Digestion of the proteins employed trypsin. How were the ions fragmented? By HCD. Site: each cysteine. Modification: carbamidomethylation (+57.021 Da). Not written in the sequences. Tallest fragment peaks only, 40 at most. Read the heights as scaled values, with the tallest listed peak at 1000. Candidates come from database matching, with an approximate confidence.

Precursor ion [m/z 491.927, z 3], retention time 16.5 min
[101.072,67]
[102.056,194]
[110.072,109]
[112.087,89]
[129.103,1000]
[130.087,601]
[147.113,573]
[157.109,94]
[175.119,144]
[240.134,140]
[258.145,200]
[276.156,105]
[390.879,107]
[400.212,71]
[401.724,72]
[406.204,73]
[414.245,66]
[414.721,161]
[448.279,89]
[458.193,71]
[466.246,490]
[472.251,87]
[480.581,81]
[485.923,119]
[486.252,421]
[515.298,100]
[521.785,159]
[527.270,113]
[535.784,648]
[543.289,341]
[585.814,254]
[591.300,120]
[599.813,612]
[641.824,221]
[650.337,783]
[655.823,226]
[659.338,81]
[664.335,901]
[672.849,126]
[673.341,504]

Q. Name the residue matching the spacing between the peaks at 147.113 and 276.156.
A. The distance between the peaks is 129.043, which fits the residue mass of glutamate (E), 129.043.

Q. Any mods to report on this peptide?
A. None to report.

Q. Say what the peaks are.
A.
- 129.103: y1-H2O
- 664.335: b10++
- 650.337: y10-H2O++
- 535.784: b8++
- 599.813: b9++
- 130.087: y1-NH3
- 147.113: y1
- 466.246: y7++
- 486.252: precursor-NH3+++
- 543.289: b4
- 655.823: b10-NH3++
- 258.145: y2-H2O
- 102.056: imm E
- 414.721: b6++
- 591.300: b9-NH3++
- 485.923: precursor-H2O+++
- 527.270: b8-NH3++
- 276.156: y2
- 515.298: a4
- 112.087: imm R-NH3
- 659.338: y10++
- 406.204: b6-NH3++
- 401.724: y6++
- 101.072: imm Q
- 414.245: b3

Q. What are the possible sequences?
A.
- RKEEERLEQEK	near certain

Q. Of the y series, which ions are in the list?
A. y1, y2, y6, y7 and y10.